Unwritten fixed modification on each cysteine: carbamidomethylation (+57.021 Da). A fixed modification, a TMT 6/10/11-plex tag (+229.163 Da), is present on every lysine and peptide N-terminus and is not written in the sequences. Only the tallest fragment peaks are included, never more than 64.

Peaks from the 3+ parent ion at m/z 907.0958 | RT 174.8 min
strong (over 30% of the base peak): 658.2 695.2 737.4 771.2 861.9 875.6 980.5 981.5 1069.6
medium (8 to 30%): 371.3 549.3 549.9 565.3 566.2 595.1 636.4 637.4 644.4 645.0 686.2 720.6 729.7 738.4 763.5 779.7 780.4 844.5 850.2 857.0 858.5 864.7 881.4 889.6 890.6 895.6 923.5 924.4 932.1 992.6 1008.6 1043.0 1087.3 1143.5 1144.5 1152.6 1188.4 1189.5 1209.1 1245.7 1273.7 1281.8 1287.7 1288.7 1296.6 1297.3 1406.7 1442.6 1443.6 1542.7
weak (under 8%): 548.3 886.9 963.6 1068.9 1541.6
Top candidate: LVTS(+27.99)PCCIVTSTYGWTANM(+15.99)ER
Assignment confidence: about even
Next best: LVT(+27.99)SPCCIVTSTYGWTANM(+15.99)ER, less likely
Localization is not certain.
Species: Homo sapiens
Neutral mass: 2718.266 Da
Peaks accounted for under the best match: 548.3 [y4-NH3]; 565.3 [y4]; 566.2 [y4 isotope]; 595.1 [b8++]; 636.4 [y5]; 637.4 [y5 isotope]; 695.2 [b10++]; 729.7 [b11-H2O++]; 737.4 [y6]; 923.5 [y7]; 924.4 [y7 isotope]; 963.6 [y8-NH3]; 980.5 [y8]; 981.5 [y8 isotope]; 1068.9 [b17-H2O++]; 1143.5 [y9]; 1144.5 [y9 isotope]; 1189.5 [y20++]; 1287.7 [b9]; 1288.7 [b9 isotope]

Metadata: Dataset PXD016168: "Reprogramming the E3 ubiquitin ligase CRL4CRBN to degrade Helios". The specimen is from Homo sapiens. Sample details: run type: fraction series; strain: Jurkat; material: cells; health: T-cell acute lymphoblastic leukemia cell line; time: 4 hours; tmt channels: vehicle (DMSO) x3, ALV1 1 µM, ALV2 1 µM; fraction: 24. The digest was prepared with trypsin. How were the spectra acquired? On Orbitrap Fusion Lumos, using CID. MS2 resolution: low (0.5 m/z tolerance).